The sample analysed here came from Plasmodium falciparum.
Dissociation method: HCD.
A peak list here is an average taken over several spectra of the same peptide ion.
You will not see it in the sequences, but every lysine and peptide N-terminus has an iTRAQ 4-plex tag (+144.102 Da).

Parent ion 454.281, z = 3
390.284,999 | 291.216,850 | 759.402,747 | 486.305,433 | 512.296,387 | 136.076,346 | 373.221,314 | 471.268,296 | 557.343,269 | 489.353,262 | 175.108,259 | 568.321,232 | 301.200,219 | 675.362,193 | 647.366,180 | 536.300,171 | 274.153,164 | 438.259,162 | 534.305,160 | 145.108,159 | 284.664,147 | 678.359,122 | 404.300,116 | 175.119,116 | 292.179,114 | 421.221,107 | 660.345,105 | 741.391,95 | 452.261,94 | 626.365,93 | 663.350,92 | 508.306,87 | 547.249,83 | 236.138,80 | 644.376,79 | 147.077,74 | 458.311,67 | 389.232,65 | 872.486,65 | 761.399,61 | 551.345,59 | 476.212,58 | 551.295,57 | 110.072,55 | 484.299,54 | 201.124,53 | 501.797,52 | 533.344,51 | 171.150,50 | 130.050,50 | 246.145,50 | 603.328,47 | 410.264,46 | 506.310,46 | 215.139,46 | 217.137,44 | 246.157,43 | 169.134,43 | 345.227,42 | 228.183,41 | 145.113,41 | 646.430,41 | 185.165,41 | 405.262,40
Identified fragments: 291.216 y1, 390.284 y2, 489.353 y3, 274.153 b1, 373.221 b2, 486.305 b3, 557.343 b4, 644.376 b5, 759.402 b6, 872.486 b7, 626.365 b5-H2O, 741.391 b6-H2O, 246.157 a1, 345.227 a2, 458.311 a3, 145.108 intact tag
Peptide matches:
1) EVLASDLVVK, 0.99
PTMs: only the fixed ones; Bonds covered: 9 of 9; Stretches of unproven order: none